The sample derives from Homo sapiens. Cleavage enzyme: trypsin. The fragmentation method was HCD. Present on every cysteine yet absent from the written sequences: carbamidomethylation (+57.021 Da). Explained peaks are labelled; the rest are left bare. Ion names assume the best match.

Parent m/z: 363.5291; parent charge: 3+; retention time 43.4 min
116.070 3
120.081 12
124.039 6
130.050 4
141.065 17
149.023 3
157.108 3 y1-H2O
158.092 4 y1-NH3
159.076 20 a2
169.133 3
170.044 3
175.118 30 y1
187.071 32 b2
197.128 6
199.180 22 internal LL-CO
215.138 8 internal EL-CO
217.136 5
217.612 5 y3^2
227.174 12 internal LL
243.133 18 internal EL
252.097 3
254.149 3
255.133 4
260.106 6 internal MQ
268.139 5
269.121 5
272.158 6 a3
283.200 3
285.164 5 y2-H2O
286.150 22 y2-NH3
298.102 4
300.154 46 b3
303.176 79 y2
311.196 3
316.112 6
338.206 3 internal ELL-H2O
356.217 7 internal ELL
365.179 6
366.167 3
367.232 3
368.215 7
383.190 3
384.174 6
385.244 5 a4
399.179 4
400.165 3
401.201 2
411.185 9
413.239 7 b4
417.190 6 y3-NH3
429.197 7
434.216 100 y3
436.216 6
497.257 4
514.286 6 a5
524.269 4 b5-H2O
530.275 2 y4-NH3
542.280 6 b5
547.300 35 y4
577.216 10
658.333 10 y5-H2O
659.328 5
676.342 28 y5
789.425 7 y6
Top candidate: GELLELMQR (prob. 99%)
PTMs: none
Theoretical neutral mass: 1087.5696 Da
Mass error: -3.8 ppm
Matched intensity: 75%
Backbone bonds with an ion: 7 of 8
Protein match: ATP-dependent RNA helicase homolog DQX1 (DQX1, Q8TE96)
Species: Homo sapiens
Observed mass: 1087.565 Da